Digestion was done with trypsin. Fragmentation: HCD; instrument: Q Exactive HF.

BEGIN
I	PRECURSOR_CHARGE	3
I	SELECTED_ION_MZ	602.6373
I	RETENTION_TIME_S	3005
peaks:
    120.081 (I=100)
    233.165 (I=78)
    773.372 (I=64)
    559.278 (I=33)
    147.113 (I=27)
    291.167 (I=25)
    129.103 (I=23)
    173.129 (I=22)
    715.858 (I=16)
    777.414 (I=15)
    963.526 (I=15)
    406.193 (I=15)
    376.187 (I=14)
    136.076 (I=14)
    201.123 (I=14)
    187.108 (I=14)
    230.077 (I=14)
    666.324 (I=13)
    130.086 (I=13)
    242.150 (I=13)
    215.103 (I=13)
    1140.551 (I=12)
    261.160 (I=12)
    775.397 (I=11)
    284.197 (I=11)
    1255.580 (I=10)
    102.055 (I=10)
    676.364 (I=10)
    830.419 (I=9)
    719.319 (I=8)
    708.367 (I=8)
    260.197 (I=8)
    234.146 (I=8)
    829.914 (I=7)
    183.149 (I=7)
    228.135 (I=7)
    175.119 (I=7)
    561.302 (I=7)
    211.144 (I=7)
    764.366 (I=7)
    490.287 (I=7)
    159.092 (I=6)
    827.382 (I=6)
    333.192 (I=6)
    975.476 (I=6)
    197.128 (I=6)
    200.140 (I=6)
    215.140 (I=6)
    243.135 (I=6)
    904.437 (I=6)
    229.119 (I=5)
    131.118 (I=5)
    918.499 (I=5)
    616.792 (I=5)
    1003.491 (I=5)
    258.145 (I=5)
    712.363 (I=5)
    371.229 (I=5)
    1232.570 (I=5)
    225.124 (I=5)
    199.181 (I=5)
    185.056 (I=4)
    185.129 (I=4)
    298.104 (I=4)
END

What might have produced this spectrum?
FIDVVDLREPTDDGSK (confident, 99%)

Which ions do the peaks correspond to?
imm(F) = 120.081; a2 = 233.165; y14++ = 773.372; y10++ = 559.278; y1 = 147.113; y3 = 291.167; y1-H2O = 129.103; y13++ = 715.858; y4 = 406.193; b3 = 376.187; int(ID-CO) = 201.123; int(DV-CO) = 187.108; y12++ = 666.324; y1-NH3 = 130.086; int(DV) = 215.103; b2 = 261.160; imm(E) = 102.055; y15++ isotope = 830.419; y7 = 719.319; y2 = 234.146; y15++ = 829.914; y14-H2O++ = 764.366; int(ID) = 229.119; y11++ = 616.792; y11 = 1232.570